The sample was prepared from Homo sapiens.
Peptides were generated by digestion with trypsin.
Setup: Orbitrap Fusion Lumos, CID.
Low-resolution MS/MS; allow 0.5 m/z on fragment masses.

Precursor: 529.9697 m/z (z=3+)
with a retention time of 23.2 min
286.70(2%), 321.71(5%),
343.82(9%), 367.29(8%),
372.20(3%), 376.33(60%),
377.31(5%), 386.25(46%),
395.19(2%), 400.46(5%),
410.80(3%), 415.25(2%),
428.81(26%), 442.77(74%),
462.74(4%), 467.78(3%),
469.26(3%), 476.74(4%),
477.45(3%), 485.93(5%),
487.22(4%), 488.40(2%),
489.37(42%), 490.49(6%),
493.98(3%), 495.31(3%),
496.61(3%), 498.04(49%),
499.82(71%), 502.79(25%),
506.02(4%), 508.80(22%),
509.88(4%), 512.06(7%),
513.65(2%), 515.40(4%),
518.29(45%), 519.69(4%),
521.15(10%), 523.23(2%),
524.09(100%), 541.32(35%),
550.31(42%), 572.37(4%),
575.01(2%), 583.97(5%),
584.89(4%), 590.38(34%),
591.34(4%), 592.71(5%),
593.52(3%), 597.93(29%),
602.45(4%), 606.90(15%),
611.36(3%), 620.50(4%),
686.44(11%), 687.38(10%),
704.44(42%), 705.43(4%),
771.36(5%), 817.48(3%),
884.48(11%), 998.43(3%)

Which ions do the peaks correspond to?
* 524.09 = parent-H2O^3+
* 442.77 = b5^2+
* 499.82 = b6^2+
* 376.33 = y1
* 386.25 = b4^2+
* 704.44 = y4
* 550.31 = b7^2+
* 489.37 = y2
* 541.32 = b7-H2O^2+
* 590.38 = y3
* 597.93 = b8-H2O^2+
* 606.90 = b8^2+
* 884.48 = b5
* 686.44 = y4-H2O
* 343.82 = y4-H2O^2+
* 367.29 = b1
* 490.49 = y2 13C
* 377.31 = y1 13C
* 321.71 = b3^2+
* 771.36 = b4
* 705.43 = y4 13C
* 591.34 = y3 13C
* 572.37 = y3-H2O
* 495.31 = b2
* 817.48 = y5
* 611.36 = y8^2+
* 998.43 = b6

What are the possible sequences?
  [TMT6plex]-HQM[Oxidation]ELNTLK[TMT6plex] [near certain, 99%]

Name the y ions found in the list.
y1, y2, y3, y4, y5 and y8.

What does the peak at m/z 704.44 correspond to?
Assignment for m/z 704.44: y4, i.e. the last 4 residues (NTLK), charge 1+.